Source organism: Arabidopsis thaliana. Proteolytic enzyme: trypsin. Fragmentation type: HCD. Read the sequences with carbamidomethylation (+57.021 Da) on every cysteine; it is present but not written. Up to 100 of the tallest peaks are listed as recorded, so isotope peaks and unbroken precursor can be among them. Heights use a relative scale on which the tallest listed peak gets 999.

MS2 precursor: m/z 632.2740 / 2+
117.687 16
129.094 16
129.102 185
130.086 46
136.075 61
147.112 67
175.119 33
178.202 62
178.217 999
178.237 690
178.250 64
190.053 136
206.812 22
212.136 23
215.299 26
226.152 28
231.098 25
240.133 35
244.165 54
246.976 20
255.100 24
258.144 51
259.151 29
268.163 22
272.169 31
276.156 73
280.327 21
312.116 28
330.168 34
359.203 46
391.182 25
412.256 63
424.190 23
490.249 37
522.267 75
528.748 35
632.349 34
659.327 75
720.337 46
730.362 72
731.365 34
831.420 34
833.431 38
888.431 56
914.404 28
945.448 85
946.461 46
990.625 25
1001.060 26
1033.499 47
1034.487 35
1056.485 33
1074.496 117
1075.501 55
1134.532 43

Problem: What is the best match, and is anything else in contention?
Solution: {"(ac)-M(ox)EGGTAHYSPR": "99%"}

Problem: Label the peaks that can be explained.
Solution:
175.119,y1
272.169,y2
359.203,y3
522.267,y4
659.327,y5
330.168,y5^2+
730.362,y6
888.431,y8
945.448,y9
1074.496,y10
190.053,b1
1056.485,y10-H2O
528.748,y10-H2O^2+
255.100,b2-CH4SO
312.116,b3-CH4SO
136.075,Imm-Y
731.365,y6 isotope
1075.501,y10 isotope
Probable co-eluting peptide: KTEAITEVDEK, 2+, precursor 631.83. Ions: y1 147.112, y2 276.156, y3 391.182, y4 490.249, y6 720.337, y9 1033.499